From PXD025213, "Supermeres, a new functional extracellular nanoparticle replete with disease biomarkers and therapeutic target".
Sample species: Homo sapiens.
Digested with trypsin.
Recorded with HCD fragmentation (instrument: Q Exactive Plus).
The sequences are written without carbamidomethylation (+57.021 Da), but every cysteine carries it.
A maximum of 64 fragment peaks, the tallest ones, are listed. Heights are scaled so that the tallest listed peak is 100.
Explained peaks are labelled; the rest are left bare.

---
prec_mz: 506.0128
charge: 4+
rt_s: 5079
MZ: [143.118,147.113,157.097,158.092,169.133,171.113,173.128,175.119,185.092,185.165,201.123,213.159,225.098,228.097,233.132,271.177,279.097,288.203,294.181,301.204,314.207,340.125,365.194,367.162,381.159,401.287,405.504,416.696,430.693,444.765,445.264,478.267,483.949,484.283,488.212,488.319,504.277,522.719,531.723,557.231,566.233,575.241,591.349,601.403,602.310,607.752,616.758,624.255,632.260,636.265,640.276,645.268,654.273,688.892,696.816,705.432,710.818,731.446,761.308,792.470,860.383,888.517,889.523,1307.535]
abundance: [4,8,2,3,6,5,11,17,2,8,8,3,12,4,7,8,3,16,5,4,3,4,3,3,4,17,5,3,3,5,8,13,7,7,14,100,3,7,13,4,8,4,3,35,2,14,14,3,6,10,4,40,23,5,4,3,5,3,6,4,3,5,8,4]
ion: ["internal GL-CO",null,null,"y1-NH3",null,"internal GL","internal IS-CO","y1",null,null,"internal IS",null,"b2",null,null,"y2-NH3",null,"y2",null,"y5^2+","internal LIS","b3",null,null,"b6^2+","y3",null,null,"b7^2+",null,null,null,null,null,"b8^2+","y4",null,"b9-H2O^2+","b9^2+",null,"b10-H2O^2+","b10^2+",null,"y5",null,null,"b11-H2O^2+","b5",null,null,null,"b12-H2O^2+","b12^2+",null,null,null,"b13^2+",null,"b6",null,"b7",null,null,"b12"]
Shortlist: {"SHDHFHVDSSTGLISLLR": 0.99}
Modified residues: none
Calculated mass: 2020.0126 Da
Error: +4.7 ppm
Cleavages seen: 14 of 17
Protein match: Protocadherin Fat 1 (FAT1, Q14517)
Position in protein: 2329-2346
Organism: Homo sapiens